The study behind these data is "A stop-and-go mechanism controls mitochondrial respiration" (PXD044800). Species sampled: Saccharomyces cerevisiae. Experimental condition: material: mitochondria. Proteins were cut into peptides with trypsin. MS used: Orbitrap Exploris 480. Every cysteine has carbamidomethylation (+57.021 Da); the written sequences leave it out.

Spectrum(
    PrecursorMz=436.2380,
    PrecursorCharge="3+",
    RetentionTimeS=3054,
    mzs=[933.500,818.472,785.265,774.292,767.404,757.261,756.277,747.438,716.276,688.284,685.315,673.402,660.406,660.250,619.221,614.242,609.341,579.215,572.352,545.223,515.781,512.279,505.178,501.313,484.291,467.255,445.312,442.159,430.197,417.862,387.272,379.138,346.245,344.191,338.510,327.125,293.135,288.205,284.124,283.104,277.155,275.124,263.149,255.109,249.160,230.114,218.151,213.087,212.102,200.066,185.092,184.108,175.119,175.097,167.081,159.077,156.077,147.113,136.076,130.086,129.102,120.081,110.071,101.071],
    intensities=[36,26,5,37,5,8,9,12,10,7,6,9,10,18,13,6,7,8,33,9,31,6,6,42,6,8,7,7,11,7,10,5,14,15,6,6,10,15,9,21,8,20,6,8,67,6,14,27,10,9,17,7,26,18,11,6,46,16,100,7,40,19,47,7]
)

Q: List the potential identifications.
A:
#1 YLPDASSQVKAK: 99%

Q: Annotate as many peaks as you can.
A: [(101.07, "immonium Q"), (129.10, "y1-H2O"), (130.09, "y1-NH3"), (136.08, "immonium Y"), (147.11, "y1"), (218.15, "y2"), (249.16, "a2"), (277.16, "b2"), (284.12, "PDA internal"), (344.19, "y10^3"), (346.25, "y3"), (445.31, "y4"), (467.26, "y9^2"), (515.78, "y10^2"), (660.41, "y6"), (747.44, "y7"), (818.47, "y8"), (933.50, "y9")]